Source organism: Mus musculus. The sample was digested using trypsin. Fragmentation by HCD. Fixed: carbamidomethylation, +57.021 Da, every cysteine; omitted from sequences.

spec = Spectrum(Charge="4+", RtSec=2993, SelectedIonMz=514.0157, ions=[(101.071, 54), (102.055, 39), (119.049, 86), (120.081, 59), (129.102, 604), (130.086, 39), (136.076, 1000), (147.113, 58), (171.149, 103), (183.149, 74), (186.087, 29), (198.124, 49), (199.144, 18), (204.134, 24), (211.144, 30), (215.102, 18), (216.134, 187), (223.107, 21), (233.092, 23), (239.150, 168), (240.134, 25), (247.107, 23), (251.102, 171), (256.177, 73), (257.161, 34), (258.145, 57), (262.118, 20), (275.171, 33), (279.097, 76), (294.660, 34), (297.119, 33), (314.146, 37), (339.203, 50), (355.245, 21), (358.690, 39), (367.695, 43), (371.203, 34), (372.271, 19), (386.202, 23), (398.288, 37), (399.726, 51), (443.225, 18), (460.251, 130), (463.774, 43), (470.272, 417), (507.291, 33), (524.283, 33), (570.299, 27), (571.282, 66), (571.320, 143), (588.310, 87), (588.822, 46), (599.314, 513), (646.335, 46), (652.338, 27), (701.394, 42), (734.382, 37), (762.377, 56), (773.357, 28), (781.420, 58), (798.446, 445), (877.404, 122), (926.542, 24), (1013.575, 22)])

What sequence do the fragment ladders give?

The precursor sits at m/z 514.0157 with charge 4+, so the neutral mass is 2052.034 Da.

y series from the C-terminal end, starting value H2O + H+ (19.018):
y1 147.113: +128.095 = K
y2 275.171: +128.058 = Q
y4 460.251: +185.080 = a gap that fits A + N, or G + Q (order open)
y5 588.310: +128.059 = Q
y6 701.394: +113.084 = L/I
y7 798.446: +97.052 = P
y8 926.542: +128.096 = K
y9 1013.575: +87.033 = S
Delta (MH+ - last y): 1039.47 = residues left unassigned

Beginning at a proton (1.007), read the b ions from the N-terminus:
b2 256.177: +255.170 = a gap that fits R + V (order open)
b3 355.245: +99.068 = V
b4 470.272: +115.027 = D
b5 599.314: +129.042 = E
b6 762.377: +163.063 = Y
b7 877.404: +115.027 = D

Across the two ladders, b 877.404 to the complement of y 1013.575: 163.07 = Y

These singly charged ions give only part of the sequence: [gap 255.170]VDEYDYSKPLQ[gap 185.080]QK. I and L are not distinguished.

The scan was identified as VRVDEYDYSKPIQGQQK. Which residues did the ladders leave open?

255.170 = VR (calculated 255.170)
185.080 = GQ (calculated 185.080)
Peptide mass: 2052.028 Da (calculated).

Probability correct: 99%
Fragment annotation:
101.07  imm. Q
102.06  imm. E
120.08  b2-NH3^2
129.10  y1-H2O
130.09  y1-NH3
136.08  imm. Y
147.11  y1
183.15  internal PI-CO
186.09  internal QG
198.12  internal SK-H2O
211.14  internal PI
215.10  internal VD
216.13  internal SK
223.11  internal YS-CO
233.09  internal YS-H2O
239.15  b2-NH3
251.10  internal YS
256.18  b2
257.16  y2-H2O
258.15  y2-NH3
275.17  y2
279.10  internal YD
294.66  y5^2
314.15  internal QGQ
339.20  internal PIQ
355.25  b3
371.20  internal RVD
386.20  y3-NH3
399.73  y7^2
443.23  y4-NH3
460.25  y4
463.77  y8^2
470.27  b4
507.29  y9^2
524.28  internal PIQGQ
571.28  y5-NH3
571.32  a5
588.31  y5
588.82  y10^2
599.31  b5
646.34  y11^2
652.34  internal PIQGQQ
701.39  y6
734.38  a6
762.38  b6
781.42  y7-NH3
798.45  y7
877.40  b7
926.54  y8
1013.58  y9